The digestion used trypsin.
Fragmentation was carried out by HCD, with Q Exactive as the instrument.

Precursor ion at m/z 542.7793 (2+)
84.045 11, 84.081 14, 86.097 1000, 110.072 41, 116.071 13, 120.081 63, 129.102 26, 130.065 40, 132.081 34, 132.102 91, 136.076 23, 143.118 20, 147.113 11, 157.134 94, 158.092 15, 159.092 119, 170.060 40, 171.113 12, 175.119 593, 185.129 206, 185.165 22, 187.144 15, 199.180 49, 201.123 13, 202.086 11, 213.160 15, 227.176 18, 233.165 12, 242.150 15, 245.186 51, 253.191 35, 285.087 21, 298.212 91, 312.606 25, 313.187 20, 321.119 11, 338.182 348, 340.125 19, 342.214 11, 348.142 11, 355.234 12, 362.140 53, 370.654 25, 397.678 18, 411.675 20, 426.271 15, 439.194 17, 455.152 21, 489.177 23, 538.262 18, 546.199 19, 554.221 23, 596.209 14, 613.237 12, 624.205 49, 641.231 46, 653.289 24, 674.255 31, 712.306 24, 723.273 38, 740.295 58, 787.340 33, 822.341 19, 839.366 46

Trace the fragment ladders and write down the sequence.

The 2+ precursor ion, m/z 542.7793, has neutral mass 1083.544 Da.

y-ion series, C-terminus onward, starting at 19.018 (water plus a proton):
y1 175.119: +156.101 = R
y2 338.182: +163.063 = Y
y3 489.177: +150.995 = C(+47.98)
y4 546.199: +57.022 = G
y 674.255: +128.056 = a gap that fits Q, or A + G (order open)
y 787.340: +113.085 = L/I
Subtracting the last y ion from MH+: 297.21 = a stretch that the mass alone does not identify

Stepping through the b ions from the N-terminus, beginning from a proton (1.007):
b2 185.129: +184.122 = a gap that fits A + L/I (order open)
b3 298.212: +113.083 = L/I

Putting the steps together: <gap 184.122>LL<gap 128.056>GC(triox)YR. This is not a full sequence. Leu and Ile weigh the same, so both are written L.

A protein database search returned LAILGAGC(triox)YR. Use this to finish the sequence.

184.122 = LA (calculated 184.121)
128.056 = GA (calculated 128.059)
Peptide mass: 1083.538 Da (calculated).

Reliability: probable
Peak labels: 86.097: imm L/I; 175.119: y1+; 338.182: y2+; 185.129: b2+; 157.134: a2+; 298.212: b3+; 199.180: IL-CO internal; 787.340: y7+; 674.255: y6+; 489.177: y3+; 136.076: imm Y; 143.118: LG-CO internal; 546.199: y4+; 227.176: IL internal; 158.092: y1-NH3+; 242.150: LGA internal; 171.113: LG internal; 355.234: AILG internal